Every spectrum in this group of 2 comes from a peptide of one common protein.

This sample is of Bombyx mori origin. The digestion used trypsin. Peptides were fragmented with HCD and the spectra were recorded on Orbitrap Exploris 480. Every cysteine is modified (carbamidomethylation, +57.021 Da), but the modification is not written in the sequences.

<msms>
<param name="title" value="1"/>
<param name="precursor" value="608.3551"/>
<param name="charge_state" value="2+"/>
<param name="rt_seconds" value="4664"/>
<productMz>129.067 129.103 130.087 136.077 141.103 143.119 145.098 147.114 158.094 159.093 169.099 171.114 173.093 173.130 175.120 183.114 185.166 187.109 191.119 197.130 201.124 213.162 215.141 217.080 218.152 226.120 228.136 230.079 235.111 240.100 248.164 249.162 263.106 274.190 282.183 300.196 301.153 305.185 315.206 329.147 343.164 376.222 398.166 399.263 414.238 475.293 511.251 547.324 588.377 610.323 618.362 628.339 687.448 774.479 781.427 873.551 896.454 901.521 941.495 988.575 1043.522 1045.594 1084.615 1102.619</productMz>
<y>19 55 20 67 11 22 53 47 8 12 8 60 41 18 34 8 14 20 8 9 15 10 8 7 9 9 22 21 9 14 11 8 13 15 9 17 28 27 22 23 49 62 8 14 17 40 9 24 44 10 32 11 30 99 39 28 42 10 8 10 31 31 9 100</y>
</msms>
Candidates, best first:
1. IGGDVSVLVAGTK (prob. 99%)
Annotation:
147.114 y1
248.164 y2
305.185 y3
376.222 y4
475.293 y5
588.377 y6
687.448 y7
774.479 y8
873.551 y9
988.575 y10
1045.594 y11
1102.619 y12
171.114 b2
228.136 b3
343.164 b4
628.339 b7
129.103 y1-H2O
130.087 y1-NH3
1084.615 y12-H2O
511.251 b6-H2O
610.323 b7-H2O
143.119 a2
129.067 internal AG
169.099 internal VS-H2O
185.166 internal VL-CO
187.109 internal VS
213.162 internal VL
230.079 internal GGD
282.183 internal SVL-H2O
300.196 internal SVL
329.147 internal GGDV
399.263 internal VSVL
Probable second peptide in the scan: TAFDYASTLAR [z=2] - b2 173.093, y1 175.120, y5 547.324, y6 618.362, y7 781.427, y8 896.454, y9 1043.522

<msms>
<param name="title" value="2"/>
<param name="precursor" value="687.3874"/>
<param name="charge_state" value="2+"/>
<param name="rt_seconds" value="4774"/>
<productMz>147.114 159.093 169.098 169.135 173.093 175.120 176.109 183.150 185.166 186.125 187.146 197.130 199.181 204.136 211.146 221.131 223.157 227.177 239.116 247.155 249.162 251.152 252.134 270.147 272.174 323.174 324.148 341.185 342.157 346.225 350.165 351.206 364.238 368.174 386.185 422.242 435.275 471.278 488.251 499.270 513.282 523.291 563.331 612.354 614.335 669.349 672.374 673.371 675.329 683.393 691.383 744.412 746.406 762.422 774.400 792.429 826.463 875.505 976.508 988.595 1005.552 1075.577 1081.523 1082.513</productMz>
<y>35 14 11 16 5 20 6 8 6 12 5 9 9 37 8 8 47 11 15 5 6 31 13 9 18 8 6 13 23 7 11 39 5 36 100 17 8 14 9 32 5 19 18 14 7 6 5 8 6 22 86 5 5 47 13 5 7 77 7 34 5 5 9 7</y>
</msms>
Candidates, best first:
1. FTHILAPATAFGK (prob. 99%)
Annotation:
147.114 y1
204.136 y2
351.206 y3
422.242 y4
523.291 y5
691.383 y7
762.422 y8
875.505 y9
988.595 y10
563.331 y11++
386.185 b3
499.270 b4
612.354 b5
683.393 b6
614.335 b12++
186.125 y2-H2O
673.371 y7-H2O
744.412 y8-H2O
368.174 b3-H2O
1005.552 b10-H2O
221.131 a2
471.278 a4
169.098 internal AP
173.093 internal AT
199.181 internal IL-CO
223.157 internal HI-CO
227.177 internal IL
239.116 internal TH
251.152 internal HI
252.134 internal PAT-H2O
270.147 internal PAT
341.185 internal APAT
364.238 internal HIL
435.275 internal HILA
488.251 internal PATAF

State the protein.
Electron transfer flavoprotein subunit alpha (A0A8R2LUX5).

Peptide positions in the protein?
IGGDVSVLVAGTK (46-58), FTHILAPATAFGK (104-116).

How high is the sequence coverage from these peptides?
The peptides cover 26 of the 330 residues, i.e. 8%.